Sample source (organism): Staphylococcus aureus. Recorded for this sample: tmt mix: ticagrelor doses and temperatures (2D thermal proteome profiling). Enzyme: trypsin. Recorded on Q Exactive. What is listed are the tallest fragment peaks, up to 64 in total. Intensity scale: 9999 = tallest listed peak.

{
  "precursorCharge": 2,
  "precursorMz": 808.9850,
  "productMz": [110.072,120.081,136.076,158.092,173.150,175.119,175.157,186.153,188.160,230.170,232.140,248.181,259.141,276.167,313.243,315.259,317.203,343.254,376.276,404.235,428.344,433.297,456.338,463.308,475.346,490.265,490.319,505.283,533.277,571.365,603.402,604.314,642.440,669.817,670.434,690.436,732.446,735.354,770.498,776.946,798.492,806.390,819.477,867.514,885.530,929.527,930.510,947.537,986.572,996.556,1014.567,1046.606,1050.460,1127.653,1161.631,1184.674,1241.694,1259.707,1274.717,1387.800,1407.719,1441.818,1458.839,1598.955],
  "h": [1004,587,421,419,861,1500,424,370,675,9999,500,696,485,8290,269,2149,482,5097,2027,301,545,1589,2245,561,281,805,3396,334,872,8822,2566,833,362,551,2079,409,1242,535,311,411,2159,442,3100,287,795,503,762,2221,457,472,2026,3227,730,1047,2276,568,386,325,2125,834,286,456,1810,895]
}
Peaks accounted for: whole tag 230.17, b3 571.37, b1 343.25, y3 490.32, y8 1046.61, y6 819.48, y4 603.40, y9 1161.63, b2 456.34, y7 947.54, b5 798.49, a1 315.26, y10 1274.72, b4 670.43, y1 376.28, b7 1014.57, y2 433.30, y5 732.45, b8 1127.65, b6 885.53, y7-NH3 930.51, b9 1184.67, a2 428.34, y7-H2O 929.53, b7-H2O 996.56, a7 986.57, b10 1241.69, a4 642.44, a5 770.50, b6-H2O 867.51
Top candidate: (tmt)-LIDVQSELGGK(tmt) (99%)
Mods: a TMT 6/10/11-plex tag on the N-terminus and a TMT 6/10/11-plex tag on K11
Elemental formula: C66[13C]8H127N15[15N]2O22
Calculated mass: 1615.9551 Da
Precursor error: +0.2 ppm
Explained intensity: 69%
From protein: Ferredoxin--NADP reductase (SAV2372, Q99RQ5)
Location: 29-39
Order not fixed by the main ion series: none